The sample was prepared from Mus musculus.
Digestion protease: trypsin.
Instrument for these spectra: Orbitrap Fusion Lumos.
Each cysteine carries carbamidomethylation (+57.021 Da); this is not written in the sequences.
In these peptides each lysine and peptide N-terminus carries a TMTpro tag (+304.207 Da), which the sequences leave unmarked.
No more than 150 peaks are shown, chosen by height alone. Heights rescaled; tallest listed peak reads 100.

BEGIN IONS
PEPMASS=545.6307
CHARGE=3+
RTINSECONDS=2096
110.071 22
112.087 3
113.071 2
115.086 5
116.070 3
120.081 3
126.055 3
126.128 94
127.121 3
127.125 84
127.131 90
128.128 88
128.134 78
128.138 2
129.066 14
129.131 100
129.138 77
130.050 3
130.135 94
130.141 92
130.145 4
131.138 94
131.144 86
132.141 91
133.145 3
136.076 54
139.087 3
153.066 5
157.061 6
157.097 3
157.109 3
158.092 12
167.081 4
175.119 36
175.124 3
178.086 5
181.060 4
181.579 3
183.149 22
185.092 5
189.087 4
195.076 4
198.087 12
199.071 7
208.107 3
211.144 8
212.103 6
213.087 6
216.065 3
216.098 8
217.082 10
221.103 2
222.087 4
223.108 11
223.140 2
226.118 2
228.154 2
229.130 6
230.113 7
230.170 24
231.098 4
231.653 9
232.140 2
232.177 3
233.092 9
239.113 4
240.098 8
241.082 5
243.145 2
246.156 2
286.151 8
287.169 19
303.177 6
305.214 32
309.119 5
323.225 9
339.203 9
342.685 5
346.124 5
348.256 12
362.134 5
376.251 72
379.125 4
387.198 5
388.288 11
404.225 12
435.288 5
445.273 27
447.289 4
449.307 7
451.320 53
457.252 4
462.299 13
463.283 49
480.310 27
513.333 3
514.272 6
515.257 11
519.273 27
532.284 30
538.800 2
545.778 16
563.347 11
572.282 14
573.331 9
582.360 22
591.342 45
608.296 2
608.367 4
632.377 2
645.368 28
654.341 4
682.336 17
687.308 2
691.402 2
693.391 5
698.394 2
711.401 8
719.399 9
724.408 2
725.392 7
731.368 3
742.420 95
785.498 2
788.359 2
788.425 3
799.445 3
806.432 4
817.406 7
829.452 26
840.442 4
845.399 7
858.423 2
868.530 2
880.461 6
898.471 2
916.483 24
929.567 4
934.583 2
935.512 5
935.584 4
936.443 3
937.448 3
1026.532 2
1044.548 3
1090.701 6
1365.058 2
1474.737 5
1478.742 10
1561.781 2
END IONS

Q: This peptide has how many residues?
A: Number of residues: 12.

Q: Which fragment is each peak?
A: y1 at 175.119, y2 at 303.177, y3 at 404.225, y4 at 532.284, y5 at 645.368, y6 at 742.420, y7 at 829.452, y8 at 916.483, y9 at 1044.548, b1 at 376.251, b2 at 463.283, b3 at 591.342, b4 at 719.399, b5 at 806.432, y1-H2O at 157.109, y1-NH3 at 158.092, y2-NH3 at 286.151, y3-NH3 at 387.198, y4-H2O at 514.272, y4-NH3 at 515.257, y6-H2O at 724.408, y6-NH3 at 725.392, y8-H2O at 898.471, y9-H2O at 1026.532, b2-H2O at 445.273, b3-H2O at 573.331, b5-H2O at 788.425, a1 at 348.256, a2 at 435.288, a3 at 563.347, a4 at 691.402, int SP-CO at 157.097, int SP-H2O at 167.081, int PI-CO at 183.149, int SP at 185.092, int SQ-H2O at 198.087, int PI at 211.144, int QT-H2O at 212.103, int SQ at 216.098, int QT at 230.113, int PIQ at 339.203, imm. R-NH3 at 112.087, whole tag at 305.214, reporter at 126.128, reporter at 127.121, reporter at 127.125, reporter at 127.131, reporter at 128.128, reporter at 128.134, reporter at 128.138, reporter at 129.131, reporter at 129.138, reporter at 130.135, reporter at 130.141, reporter at 130.145, reporter at 131.138, reporter at 131.144, reporter at 132.141, reporter at 133.145

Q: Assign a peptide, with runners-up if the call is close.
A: ASQQSSPIQTQR
Match probability: 99%

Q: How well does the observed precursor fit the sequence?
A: Calc. m/z 545.6309, error -0.3 ppm.